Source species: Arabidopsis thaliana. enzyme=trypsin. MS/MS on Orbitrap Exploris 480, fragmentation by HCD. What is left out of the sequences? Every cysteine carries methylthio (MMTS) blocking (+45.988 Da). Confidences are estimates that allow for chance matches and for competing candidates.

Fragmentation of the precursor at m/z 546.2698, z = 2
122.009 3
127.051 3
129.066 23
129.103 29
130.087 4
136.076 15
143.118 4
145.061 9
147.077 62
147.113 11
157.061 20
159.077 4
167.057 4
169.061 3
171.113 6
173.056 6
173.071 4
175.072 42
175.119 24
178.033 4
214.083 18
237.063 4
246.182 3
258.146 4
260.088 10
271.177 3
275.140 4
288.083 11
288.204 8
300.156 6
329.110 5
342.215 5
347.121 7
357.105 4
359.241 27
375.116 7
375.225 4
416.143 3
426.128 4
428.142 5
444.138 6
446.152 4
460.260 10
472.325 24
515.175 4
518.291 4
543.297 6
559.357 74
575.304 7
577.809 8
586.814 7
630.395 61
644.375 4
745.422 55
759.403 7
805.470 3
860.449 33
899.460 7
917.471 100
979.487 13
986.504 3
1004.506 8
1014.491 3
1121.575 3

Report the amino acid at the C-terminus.
R = arginine.

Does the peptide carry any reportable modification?
Yes, list deamidation on N4.

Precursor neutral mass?
1090.525 Da = 2 × (m/z − 1.00728).

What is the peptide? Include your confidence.
SSGN(+0.98)DASIALR
ID confidence: 0.99
Could also be: nothing close

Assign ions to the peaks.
{"127.051": "internal SG-H2O", "145.061": "internal SG", "147.077": "a2", "157.061": "b2-H2O", "159.077": "internal AS", "173.056": "internal GN(+0.98)", "175.072": "b2", "175.119": "y1", "214.083": "b3-H2O", "260.088": "internal SGN(+0.98)", "271.177": "y2-NH3", "288.083": "internal GN(+0.98)D", "288.204": "y2", "329.110": "b4-H2O", "342.215": "y3-NH3", "347.121": "b4", "359.241": "y3", "375.116": "internal SGN(+0.98)D", "444.138": "b5-H2O", "472.325": "y4", "515.175": "b6-H2O", "559.357": "y5", "630.395": "y6", "745.422": "y7", "860.449": "y8", "899.460": "y9-H2O", "917.471": "y9", "1004.506": "y10"}

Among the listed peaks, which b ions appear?
b2 and b4.

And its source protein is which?
Guanine nucleotide-binding protein-like NSN1 (NSN1, Q9M8Z5), residues 313 to 323; the same sequence is also encoded elsewhere (other genes: 3).

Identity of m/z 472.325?
m/z: 472.325 | Ion: y4 | Description: the last 4 residues (IALR), charge 1+